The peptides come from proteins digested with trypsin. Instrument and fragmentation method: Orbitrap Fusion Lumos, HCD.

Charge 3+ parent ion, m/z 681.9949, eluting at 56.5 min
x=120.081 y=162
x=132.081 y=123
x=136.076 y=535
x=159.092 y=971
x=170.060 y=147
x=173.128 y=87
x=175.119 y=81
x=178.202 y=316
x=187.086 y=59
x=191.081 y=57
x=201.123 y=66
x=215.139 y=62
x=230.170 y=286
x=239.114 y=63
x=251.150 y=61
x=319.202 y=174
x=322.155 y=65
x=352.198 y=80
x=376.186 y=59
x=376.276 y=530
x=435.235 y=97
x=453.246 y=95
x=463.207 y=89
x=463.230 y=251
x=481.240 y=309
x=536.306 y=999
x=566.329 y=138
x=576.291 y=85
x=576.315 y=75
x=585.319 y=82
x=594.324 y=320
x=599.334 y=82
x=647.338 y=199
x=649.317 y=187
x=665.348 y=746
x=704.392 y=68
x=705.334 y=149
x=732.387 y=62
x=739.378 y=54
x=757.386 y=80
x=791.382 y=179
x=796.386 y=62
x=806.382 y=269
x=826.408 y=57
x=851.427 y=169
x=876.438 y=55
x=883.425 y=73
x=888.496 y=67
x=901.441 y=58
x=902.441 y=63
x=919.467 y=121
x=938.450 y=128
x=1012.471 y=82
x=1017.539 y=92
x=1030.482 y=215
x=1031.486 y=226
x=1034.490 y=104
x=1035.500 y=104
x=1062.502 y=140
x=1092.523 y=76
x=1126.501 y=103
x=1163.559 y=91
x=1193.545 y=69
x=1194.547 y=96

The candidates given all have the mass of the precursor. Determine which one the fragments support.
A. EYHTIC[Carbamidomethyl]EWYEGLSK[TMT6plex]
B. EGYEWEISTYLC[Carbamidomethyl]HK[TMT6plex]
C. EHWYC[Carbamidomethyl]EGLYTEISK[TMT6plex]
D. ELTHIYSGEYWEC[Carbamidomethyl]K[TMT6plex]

Option D.

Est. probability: 0.99
Interpreted peaks: {"136.076": "immonium Y", "159.092": "immonium W", "215.139": "a2", "230.170": "whole tag", "239.114": "int(TH)", "251.150": "int(HI)", "352.198": "int(LTH)", "376.276": "y1", "453.246": "a4", "463.230": "b4-H2O", "481.240": "b4", "536.306": "y2", "566.329": "a5", "576.315": "b5-H2O", "594.324": "b5", "647.338": "y3-H2O", "665.348": "y3", "739.378": "b6-H2O", "757.386": "b6", "826.408": "b7-H2O", "851.427": "y4", "883.425": "b8-H2O", "901.441": "b8", "902.441": "b8 13C", "1012.471": "b9-H2O", "1030.482": "b9", "1031.486": "b9 13C", "1126.501": "y6-NH3", "1193.545": "b10", "1194.547": "b10 13C"}